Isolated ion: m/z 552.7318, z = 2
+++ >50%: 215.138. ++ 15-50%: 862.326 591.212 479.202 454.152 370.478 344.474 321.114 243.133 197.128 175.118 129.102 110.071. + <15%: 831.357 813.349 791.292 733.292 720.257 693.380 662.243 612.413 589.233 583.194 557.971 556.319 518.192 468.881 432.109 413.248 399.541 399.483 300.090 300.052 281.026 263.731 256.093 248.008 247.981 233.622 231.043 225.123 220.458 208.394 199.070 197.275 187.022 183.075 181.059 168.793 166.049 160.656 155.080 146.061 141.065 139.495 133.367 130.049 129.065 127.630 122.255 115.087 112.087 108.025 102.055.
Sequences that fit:
1. ELAAHC[Glutathione]R (0.90)
Mods: glutathionylation on C6; Molecular formula: C42H69N15O16S2; Precursor mass error: +0.2 ppm; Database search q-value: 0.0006; Neutral mass: 1103.449 Da
Fragment ions:
175.118  y1
583.194  y2
720.257  y3
791.292  y4
862.326  y5
243.133  b2
225.123  b2-H2O
102.055  a1
215.138  a2
110.071  imm(H)
112.087  imm(R-NH3)

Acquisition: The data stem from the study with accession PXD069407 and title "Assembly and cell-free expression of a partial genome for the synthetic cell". Experimental condition: material: cell-free expression reaction (PURE system); time: 16 h at 37 °C; extract: tryptic digest. Cleavage enzyme: trypsin. Source instrument: Q Exactive.